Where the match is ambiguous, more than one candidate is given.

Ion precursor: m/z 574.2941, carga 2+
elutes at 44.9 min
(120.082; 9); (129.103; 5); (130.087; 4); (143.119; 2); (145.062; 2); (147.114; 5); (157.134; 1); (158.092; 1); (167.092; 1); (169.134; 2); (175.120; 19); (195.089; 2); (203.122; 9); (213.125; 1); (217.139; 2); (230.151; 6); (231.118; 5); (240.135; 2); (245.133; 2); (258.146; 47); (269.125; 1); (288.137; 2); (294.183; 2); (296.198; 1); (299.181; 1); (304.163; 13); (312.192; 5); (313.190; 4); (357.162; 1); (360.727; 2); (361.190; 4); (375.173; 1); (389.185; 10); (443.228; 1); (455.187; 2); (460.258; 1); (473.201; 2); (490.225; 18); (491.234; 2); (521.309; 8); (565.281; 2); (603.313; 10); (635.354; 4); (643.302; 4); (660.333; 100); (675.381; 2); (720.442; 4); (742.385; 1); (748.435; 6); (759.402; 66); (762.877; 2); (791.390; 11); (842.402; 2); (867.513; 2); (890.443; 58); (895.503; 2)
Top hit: SGIMVGLGEER
Assignment confidence: near certain, 99%
Modifications: none | Theoretical neutral mass: 1146.5703 Da | Share of listed intensity explained: 78% | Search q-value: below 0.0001 | Organism: Brucella abortus | Neutral mass: 1146.574 Da
Assignments: 145.062: b2, 158.092: y1-17, 175.120: y1, 203.122: int. MV-28, 217.139: int. IM-28, 230.151: a3, 231.118: int. MV, 240.135: b3-18, 245.133: int. IM, 258.146: b3, 288.137: int. MVG, 304.163: y2, 361.190: a4, 389.185: b4, 473.201: y4-17, 490.225: y4, 603.313: y5, 643.302: y6-17, 660.333: y6, 759.402: y7, 890.443: y8

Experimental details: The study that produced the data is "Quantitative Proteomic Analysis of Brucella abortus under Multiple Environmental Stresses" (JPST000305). The origin of the sample is Brucella abortus. Experimental condition: strain: 104-M; material: cells. The enzyme used for digestion was trypsin. Note that the instrument was Q Exactive.